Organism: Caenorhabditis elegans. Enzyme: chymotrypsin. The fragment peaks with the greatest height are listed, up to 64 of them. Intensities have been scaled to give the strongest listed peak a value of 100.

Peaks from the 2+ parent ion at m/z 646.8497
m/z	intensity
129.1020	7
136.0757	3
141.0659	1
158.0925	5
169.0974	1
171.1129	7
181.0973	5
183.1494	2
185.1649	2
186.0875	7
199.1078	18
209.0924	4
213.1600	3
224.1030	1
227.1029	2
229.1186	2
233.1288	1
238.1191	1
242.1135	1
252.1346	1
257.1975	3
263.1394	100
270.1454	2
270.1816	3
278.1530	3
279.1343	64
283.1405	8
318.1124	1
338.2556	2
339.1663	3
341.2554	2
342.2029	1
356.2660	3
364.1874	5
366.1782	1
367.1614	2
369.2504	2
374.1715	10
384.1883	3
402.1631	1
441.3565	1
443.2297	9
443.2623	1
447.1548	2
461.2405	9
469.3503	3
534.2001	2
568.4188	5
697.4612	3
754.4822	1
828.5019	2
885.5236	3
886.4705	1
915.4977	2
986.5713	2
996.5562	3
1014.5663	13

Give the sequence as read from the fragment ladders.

Taking the precursor at m/z 646.8497 with its charge of 2+, we get a neutral mass of 1291.685 Da.

b ions, from the N-terminus, starting at a proton (1.007):
b2 257.1975: +256.1902 = possibly K + K
b3 356.2660: +99.0685 = V
b4 469.3503: +113.0843 = L/I
b5 568.4188: +99.0685 = V
b6 697.4612: +129.0424 = E
b7 828.5019: +131.0407 = M
b8 885.5236: +57.0217 = G
b9 1014.5663: +129.0427 = E
From the final b ion to the whole peptide (MH+ minus water): 260.12 = a gap that could be L/I + M(+15.99), or P + Y

What the steps support is <256.1902>VLVEMGE<260.12>; they leave the rest open. L stands for leucine or isoleucine, which have the same mass.

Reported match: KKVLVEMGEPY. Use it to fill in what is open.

KK accounts for the 256.1902 gap (calc. 256.190).
PY accounts for the 260.12 gap (calc. 260.116).
The whole peptide comes to 1291.685 Da, against 1291.685 measured.

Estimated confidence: 99%
Marked peaks:
immonium Y: 136.0757
b2: 257.1975
y2: 279.1343
int(EMG): 318.1124
b3-H2O: 338.2556
int(KVL): 341.2554
int(LVE): 342.2029
b3: 356.2660
a4: 441.3565
b8^2: 443.2623
int(EMGE): 447.1548
b4: 469.3503
b5: 568.4188
b6: 697.4612
b7: 828.5019
b8: 885.5236
a9: 986.5713
b9-H2O: 996.5562
b9: 1014.5663